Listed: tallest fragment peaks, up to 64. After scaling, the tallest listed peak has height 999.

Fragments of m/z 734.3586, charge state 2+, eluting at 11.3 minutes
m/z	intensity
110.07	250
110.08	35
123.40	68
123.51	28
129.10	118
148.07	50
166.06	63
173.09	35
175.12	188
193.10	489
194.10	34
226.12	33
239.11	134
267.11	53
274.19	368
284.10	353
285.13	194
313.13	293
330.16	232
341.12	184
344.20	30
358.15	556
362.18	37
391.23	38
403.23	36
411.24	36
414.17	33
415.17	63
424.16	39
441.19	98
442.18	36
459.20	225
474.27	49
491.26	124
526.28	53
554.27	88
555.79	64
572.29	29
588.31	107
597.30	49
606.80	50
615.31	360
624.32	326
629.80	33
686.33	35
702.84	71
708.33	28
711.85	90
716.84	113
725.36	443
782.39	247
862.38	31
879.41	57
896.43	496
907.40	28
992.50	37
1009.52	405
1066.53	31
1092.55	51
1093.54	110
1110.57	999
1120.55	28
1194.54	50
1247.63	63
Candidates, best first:
#1 [+57.0215]-YHTINGHNAEVR (0.75)
Neutral mass: 1466.703 Da
Interpreted peaks:
110.07 immonium H
175.12 y1
193.10 a1
239.11 internal HT
274.19 y2
330.16 a2
358.15 b2
403.23 y3
441.19 b3-H2O
459.20 b3
474.27 y4
554.27 b4-H2O
555.79 y10++
572.29 b4
588.31 y5
615.31 y11-H2O++
624.32 y11++
686.33 b5
782.39 y7
879.41 y8-NH3
896.43 y8
1009.52 y9
1092.55 y10-H2O
1093.54 y10-NH3
1110.57 y10
1247.63 y11

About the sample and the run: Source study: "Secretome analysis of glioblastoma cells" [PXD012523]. Origin (species): Homo sapiens. Digest: trypsin. Which instrument and fragmentation? Q Exactive and HCD.